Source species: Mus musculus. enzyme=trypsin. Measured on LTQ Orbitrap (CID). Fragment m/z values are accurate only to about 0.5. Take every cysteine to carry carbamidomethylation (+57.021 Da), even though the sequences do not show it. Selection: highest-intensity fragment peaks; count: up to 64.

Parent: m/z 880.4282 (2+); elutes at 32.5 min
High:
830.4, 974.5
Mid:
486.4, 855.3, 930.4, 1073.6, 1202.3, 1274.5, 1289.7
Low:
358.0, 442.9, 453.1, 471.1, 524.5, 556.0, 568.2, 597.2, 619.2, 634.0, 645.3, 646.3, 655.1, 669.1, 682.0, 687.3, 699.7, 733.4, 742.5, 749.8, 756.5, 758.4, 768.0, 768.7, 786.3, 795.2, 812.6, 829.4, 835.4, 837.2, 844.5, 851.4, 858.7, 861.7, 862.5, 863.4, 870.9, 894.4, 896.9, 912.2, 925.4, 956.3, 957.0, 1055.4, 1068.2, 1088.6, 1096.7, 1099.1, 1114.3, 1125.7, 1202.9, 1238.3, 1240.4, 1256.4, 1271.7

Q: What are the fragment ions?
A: 486.4 (y4+) | 646.3 (y5+) | 733.4 (y6+) | 830.4 (y7+) | 974.5 (y9+) | 1073.6 (y10+) | 1202.3 (y11+) | 1289.7 (y12+) | 358.0 (b3+) | 687.3 (b6+) | 786.3 (b7+) | 930.4 (b9+) | 1274.5 (b12+) | 956.3 (y9-H2O+) | 1055.4 (y10-H2O+) | 1271.7 (y12-H2O+) | 453.1 (b4-H2O+) | 855.3 (b8-H2O+) | 912.2 (b9-H2O+) | 1256.4 (b12-H2O+)

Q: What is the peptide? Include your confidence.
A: EDLLSEVSGPSCPLTR, almost certain, 99%

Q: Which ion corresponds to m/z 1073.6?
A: Ion: y10+. m/z: 1073.6. Corresponds to the last 10 residues (VSGPSCPLTR), charge 1+.

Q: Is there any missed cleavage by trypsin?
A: Zero missed sites.